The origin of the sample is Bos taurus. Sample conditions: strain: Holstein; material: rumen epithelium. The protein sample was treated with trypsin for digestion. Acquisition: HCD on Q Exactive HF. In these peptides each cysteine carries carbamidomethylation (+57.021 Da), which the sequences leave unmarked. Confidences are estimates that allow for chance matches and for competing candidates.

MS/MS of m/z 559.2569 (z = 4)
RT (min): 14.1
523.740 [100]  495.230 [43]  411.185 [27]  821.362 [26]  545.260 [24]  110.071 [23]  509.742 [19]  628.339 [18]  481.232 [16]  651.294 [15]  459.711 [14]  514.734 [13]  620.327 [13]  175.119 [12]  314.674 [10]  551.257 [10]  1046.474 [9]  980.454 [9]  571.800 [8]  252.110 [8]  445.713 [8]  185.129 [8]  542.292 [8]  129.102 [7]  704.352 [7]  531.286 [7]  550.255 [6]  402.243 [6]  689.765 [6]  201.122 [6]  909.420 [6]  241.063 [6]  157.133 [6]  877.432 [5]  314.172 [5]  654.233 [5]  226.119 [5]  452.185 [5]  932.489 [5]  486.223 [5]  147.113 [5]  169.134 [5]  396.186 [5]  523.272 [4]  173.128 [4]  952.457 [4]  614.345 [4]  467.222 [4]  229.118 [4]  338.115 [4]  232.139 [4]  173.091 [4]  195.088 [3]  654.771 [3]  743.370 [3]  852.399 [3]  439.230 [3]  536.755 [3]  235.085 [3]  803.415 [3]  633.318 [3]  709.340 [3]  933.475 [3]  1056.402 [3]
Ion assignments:
175.119  y1
402.243  y3
531.286  y4
628.339  y5
314.674  y5 2+
743.370  y6
252.110  b2
452.185  b4
551.257  b5
1056.402  b9
689.765  b12 2+
235.085  b2-NH3
110.071  immonium H
Best hit: NHAEVCQGCHNAIDPEVQR
Reliability: 90%
Modified residues: only the fixed ones | Chemical formula: C89H140N32O32S2 | Theoretical neutral mass: 2232.9753 Da | Mass error: +10.4 ppm | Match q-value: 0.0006 | Protein: Testin (TES, Q2YDE9) | Organism: Bos taurus | Precursor neutral mass: 2232.998 Da